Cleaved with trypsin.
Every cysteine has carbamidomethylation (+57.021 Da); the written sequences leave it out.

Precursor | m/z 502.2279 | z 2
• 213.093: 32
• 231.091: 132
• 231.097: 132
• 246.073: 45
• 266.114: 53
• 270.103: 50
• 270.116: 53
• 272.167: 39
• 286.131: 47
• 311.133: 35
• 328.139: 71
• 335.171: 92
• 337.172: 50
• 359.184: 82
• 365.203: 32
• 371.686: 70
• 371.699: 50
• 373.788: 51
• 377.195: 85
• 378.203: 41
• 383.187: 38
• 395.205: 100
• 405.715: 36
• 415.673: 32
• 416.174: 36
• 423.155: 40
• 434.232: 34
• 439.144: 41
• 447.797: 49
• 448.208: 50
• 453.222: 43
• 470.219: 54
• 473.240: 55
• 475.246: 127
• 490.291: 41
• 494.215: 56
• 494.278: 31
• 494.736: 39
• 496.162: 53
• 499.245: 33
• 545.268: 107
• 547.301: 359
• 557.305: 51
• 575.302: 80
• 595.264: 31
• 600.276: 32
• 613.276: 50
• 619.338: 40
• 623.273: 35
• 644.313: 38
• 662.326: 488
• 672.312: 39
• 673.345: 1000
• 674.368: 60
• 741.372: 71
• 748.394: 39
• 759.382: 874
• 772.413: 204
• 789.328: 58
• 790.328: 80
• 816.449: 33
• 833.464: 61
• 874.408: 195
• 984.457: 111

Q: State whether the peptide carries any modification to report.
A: No reportable modification.

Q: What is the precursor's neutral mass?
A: 1002.441 Da, the result of (m/z minus 1.00728) times 2.

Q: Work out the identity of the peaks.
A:
| m/z | ion |
|---|---|
| 377.195 | y3 |
| 490.291 | y4 |
| 547.301 | y5 |
| 662.326 | y6 |
| 759.382 | y7 |
| 874.408 | y8 |
| 359.184 | y3-H2O |
| 644.313 | y6-H2O |
| 741.372 | y7-H2O |
| 371.686 | y7-NH3^2 |
| 439.144 | b4-H2O |
| 496.162 | b5-H2O |
| 383.187 | int. PDGI |
| 613.276 | int. PDGIET |

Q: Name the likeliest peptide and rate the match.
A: EDPDGIETK
Match confidence: 99%
Not ruled out: none found

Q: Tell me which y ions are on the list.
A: y3, y4, y5, y6, y7 and y8.

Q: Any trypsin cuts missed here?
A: It has none.

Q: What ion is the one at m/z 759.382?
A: The signal at m/z 759.382 is annotated y7: the last 7 residues (PDGIETK), charge 1+.